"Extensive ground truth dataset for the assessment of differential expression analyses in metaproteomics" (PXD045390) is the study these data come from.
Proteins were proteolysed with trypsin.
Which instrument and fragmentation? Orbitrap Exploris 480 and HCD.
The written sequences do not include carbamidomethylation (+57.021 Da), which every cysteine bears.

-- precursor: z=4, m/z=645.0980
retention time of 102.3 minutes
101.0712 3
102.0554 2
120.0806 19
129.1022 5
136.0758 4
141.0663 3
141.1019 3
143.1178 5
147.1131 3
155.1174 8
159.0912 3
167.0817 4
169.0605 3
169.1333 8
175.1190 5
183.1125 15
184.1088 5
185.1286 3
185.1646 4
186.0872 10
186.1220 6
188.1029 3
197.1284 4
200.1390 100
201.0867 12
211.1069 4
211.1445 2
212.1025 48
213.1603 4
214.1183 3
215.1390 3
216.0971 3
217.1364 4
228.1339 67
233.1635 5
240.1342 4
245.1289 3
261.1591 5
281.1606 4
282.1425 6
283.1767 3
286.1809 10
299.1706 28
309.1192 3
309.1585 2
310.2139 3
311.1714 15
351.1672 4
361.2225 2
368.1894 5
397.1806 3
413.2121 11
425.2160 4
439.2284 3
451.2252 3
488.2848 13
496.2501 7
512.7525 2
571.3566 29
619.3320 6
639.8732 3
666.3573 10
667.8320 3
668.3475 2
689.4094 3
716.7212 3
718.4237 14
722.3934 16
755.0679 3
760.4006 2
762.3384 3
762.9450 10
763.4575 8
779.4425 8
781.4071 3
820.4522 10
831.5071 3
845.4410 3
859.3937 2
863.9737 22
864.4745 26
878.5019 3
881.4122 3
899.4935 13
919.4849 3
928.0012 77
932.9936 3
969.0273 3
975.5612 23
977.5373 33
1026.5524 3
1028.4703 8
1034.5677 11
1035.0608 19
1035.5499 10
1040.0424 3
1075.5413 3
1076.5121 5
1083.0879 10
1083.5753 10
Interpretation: NLANPNVGASDFVRPGHIFPLVSR
P(correct): 99%
Modifications: none
Molecular formula: C116H181N35O32
Theoretical neutral mass: 2576.3612 Da
Precursor mass error: +0.7 ppm
Residues whose order the peaks leave open: N1-L2, R14-H17, P20-L21, V22-S23
Labelled peaks: 120.0806 is imm. F | 175.1190 is y1 | 184.1088 is int NP-CO | 185.1286 is int LA | 185.1646 is int LV-CO | 186.0872 is int AN | 186.1220 is int NV-CO | 200.1390 is a2 | 211.1069 is b2-NH3 | 211.1445 is int PL | 212.1025 is int NP | 213.1603 is int LV | 214.1183 is int NV | 216.0971 is int GAS | 228.1339 is b2 | 233.1635 is int IF-CO | 245.1289 is int FP | 261.1591 is int IF | 281.1606 is b3-H2O | 282.1425 is b3-NH3 | 286.1809 is y5(2+) | 299.1706 is b3 | 310.2139 is int PLV | 311.1714 is int PNV | 361.2225 is y3 | 397.1806 is int ANPN | 413.2121 is b4 | 425.2160 is int NPNV | 571.3566 is y5 | 639.8732 is y11(2+) | 689.4094 is y12(2+) | 718.4237 is y6 | 722.3934 is y20(3+) | 760.4006 is y21(3+) | 762.9450 is y13(2+) | 820.4522 is y14(2+) | 831.5071 is y7 | 863.9737 is y15(2+) | 864.4745 is y15(2+)+i | 899.4935 is y16(2+) | 919.4849 is y17-NH3(2+) | 928.0012 is y17(2+) | 969.0273 is y18-NH3(2+) | 977.5373 is y18(2+) | 1034.5677 is y19(2+) | 1035.0608 is y19(2+)+i | 1083.0879 is y20(2+)
Probably mixed in: EALPVIGLGTYR, 2+, precursor 644.87. Ions: 201.0867 is b2 | 439.2284 is y3 | 496.2501 is y4 | 666.3573 is y6 | 779.4425 is y7 | 975.5612 is y9